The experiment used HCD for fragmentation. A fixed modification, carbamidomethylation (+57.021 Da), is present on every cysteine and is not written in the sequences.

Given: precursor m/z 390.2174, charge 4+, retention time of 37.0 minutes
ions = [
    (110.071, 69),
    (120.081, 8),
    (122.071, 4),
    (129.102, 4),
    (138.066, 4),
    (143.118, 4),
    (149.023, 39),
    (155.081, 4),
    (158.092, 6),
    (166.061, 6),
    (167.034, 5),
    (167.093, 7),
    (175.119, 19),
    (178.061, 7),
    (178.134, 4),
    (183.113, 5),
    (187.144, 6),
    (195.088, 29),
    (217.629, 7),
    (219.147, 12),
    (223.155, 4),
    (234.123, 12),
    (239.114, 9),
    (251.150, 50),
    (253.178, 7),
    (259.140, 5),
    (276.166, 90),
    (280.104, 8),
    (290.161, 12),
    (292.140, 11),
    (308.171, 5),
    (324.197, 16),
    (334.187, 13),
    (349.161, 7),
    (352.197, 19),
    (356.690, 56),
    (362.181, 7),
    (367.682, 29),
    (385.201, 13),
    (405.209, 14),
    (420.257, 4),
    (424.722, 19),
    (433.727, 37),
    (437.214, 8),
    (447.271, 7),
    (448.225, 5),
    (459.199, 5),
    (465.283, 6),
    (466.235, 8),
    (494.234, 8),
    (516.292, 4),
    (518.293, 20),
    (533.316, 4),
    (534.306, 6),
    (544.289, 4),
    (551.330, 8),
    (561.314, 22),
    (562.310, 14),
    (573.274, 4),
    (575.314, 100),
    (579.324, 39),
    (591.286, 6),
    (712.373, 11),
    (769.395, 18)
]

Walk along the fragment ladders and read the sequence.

Precursor at m/z 390.2174 and 4+, hence neutral mass 1556.840 Da.

y fragments, read from the C-terminus, starting with one water and one proton (19.018):
y1 175.119: +156.101 = R
y2 276.166: +101.047 = T
y3 405.209: +129.043 = E
y4 518.293: +113.084 = L/I
y5 575.314: +57.021 = G
y6 712.373: +137.059 = H
y7 769.395: +57.022 = G
From: last y ion; to: whole peptide (MH+); difference: 788.45 = a stretch that the mass alone does not identify

b ions: N-terminus first, starting mass one proton (1.007):
b2 251.150: +250.143 = perhaps H + L/I (order unknown)
b3 352.197: +101.047 = T
b4 465.283: +113.086 = L/I
b5 579.324: +114.041 = N

Across the two ladders, b 579.324 to the complement of y 769.395: 210.14 = perhaps L/I + P (order unknown)

From these steps alone: [250.143 Da]TLN[210.14 Da]GHGLETR. Any L could be I.

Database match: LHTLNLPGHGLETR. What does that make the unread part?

250.143 = LH (calculated 250.143)
210.14 = LP (calculated 210.137)
Calculated mass 1556.842 Da; observed 1556.840 Da.

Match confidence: secure
Annotation: 110.071: imm H | 155.081: internal PG | 158.092: y1-NH3 | 167.093: internal GH-CO | 175.119: y1 | 195.088: internal GH | 223.155: a2 | 239.114: internal HT | 251.150: b2 | 259.140: y2-NH3 | 276.166: y2 | 292.140: internal PGH | 308.171: internal HGL | 334.187: b3-H2O | 349.161: internal PGHG | 352.197: b3 | 356.690: y6 2+ | 385.201: y7 2+ | 405.209: y3 | 424.722: y8-H2O 2+ | 433.727: y8 2+ | 437.214: internal HGLE | 447.271: b4-H2O | 465.283: b4 | 518.293: y4 | 551.330: a5 | 561.314: b5-H2O | 575.314: y5 | 579.324: b5 | 591.286: internal PGHGLE | 712.373: y6 | 769.395: y7